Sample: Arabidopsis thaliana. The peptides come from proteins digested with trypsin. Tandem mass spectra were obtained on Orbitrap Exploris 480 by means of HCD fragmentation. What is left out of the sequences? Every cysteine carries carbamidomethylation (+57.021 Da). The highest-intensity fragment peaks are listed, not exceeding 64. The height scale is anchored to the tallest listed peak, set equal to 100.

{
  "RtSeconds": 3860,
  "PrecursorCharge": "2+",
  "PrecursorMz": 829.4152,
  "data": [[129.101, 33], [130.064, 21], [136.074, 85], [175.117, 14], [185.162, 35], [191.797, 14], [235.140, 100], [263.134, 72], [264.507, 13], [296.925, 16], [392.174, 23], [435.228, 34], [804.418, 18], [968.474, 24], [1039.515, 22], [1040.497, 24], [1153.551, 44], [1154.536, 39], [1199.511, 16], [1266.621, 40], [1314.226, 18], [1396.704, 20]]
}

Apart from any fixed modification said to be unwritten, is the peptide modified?
No reportable modification.

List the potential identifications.
YVELNAEYIQPYR (0.99)

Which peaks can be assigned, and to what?
- 136.074: Imm-Y
- 175.117: y1
- 235.140: a2
- 263.134: b2
- 392.174: b3
- 435.228: y3
- 968.474: y7
- 1039.515: y8
- 1153.551: y9
- 1266.621: y10

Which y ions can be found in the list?
y1, y3, y7, y8, y9 and y10.

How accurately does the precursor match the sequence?
Calculated m/z: 829.4147; error: +0.6 ppm.

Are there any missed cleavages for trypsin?
Zero missed sites.

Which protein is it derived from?
Pyrophosphate--fructose 6-phosphate 1-phosphotransferase subunit beta 1 (PFP-BETA1, Q8W4M5), residues 145 to 157 (shared; other genes: 1).